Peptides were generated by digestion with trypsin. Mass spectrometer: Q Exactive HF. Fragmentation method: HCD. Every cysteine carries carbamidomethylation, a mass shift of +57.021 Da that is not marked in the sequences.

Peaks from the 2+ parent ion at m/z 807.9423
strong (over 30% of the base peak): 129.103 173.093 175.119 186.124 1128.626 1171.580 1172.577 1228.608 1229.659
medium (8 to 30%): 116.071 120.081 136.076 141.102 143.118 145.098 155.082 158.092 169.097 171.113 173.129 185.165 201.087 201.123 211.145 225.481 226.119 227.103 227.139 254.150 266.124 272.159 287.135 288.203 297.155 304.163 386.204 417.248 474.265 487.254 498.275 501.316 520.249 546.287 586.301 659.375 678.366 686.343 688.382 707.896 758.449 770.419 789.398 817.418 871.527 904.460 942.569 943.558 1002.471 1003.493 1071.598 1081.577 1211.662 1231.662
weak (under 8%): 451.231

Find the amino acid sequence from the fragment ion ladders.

Precursor record: m/z 807.9423 | charge 2+ | neutral mass 1613.870 Da.

y-ion series, C-terminus onward, starting at 19.018 (water plus a proton):
y1 175.119: +156.101 = R
y2 304.163: +129.044 = E
y3 417.248: +113.085 = L/I
y4 546.287: +129.039 = E
y5 659.375: +113.088 = L/I
y6 758.449: +99.074 = V
y7 871.527: +113.078 = L/I
y8 942.569: +71.042 = A
y9 1071.598: +129.029 = E
y10 1128.626: +57.028 = G
y11 1229.659: +101.033 = T
From the end of the y ladder to the whole peptide (MH+): 385.22 = an unassigned stretch

b ladder, starting at 1.007 for a proton, read from the N-terminus:
b2 201.087: +200.080 = possibly A + E (order not shown)
b4 386.204: +185.117 = possibly G + K (order not shown)
b5 487.254: +101.050 = T

Combined: <200.080><185.117>TGEALVLELER. These steps give only the mass of each gap. Leu and Ile weigh the same, so both are written L.

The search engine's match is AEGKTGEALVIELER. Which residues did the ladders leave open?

AE accounts for the 200.080 gap (calc. 200.080).
GK accounts for the 185.117 gap (calc. 185.116).
Peptide mass: 1613.862 Da (calculated).

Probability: 99%
Matched peaks: y1-NH3 at 158.092; a2 at 173.093; y1 at 175.119; internal GK at 186.124; b2 at 201.087; y2-NH3 at 287.135; y2 at 304.163; b4 at 386.204; y3 at 417.248; b5 at 487.254; y4 at 546.287; y5 at 659.375; y13 2+ at 707.896; y6 at 758.449; y7 at 871.527; y8 at 942.569; y9 at 1071.598; y10 at 1128.626; y11-H2O at 1211.662; y11 at 1229.659